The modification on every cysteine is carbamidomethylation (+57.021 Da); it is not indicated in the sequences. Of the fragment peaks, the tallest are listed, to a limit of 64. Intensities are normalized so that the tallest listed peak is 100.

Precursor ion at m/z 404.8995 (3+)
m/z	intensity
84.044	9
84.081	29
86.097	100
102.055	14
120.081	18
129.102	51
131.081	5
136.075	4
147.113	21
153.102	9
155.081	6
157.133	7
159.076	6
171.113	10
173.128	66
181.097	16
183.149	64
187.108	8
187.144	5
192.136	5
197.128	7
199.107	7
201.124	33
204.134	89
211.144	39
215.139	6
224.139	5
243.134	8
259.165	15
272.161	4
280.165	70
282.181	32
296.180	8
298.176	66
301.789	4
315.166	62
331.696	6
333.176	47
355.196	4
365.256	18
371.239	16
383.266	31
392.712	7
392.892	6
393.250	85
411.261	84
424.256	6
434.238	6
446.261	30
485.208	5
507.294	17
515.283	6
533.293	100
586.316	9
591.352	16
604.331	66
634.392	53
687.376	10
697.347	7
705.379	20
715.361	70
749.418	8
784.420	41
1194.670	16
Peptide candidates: {"PISIPTASLEGK": "99%"}
Chemical formula: C54H93N13O18; Calculated mass: 1211.6762 Da; Cleavages seen: 10 of 11; Protein match: Putative tetrahydroxynaphthalene reductase (teh, A7DWM4); Protein positions: 2-13; Observed mass: 1211.677 Da; Stretches of unproven order: P1-I2
Assignments: immonium E-H2O at 84.044, immonium K-NH3 at 84.081, immonium L/I at 86.097, immonium E at 102.055, y1-H2O at 129.102, internal AS-CO at 131.081, y1 at 147.113, internal AS at 159.076, internal PT-CO at 171.113, internal IS-CO at 173.128, internal PT-H2O at 181.097, a2 at 183.149, y2-NH3 at 187.108, internal PT at 199.107, internal IS at 201.124, y2 at 204.134, b2 at 211.144, internal LE-CO at 215.139, internal LE at 243.134, internal ASL at 272.161, b3-H2O at 280.165, b3 at 298.176, y3-H2O at 315.166, y3 at 333.176, a4 at 383.266, y8-H2O++ at 392.712, b4-H2O at 393.250, b4 at 411.261, y4 at 446.261, y5-H2O at 515.283, y5 at 533.293, y6-H2O at 586.316, b6-H2O at 591.352, y6 at 604.331, y7 at 705.379, b8-H2O at 749.418, y8-H2O at 784.420

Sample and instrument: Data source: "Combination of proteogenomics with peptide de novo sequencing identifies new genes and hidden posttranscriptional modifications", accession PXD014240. Sampled organism(s): Sordaria macrospora. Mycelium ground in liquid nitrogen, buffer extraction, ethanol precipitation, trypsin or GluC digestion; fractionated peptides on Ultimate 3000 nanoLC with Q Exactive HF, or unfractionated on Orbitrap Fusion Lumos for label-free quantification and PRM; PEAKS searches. Proteolysis: trypsin.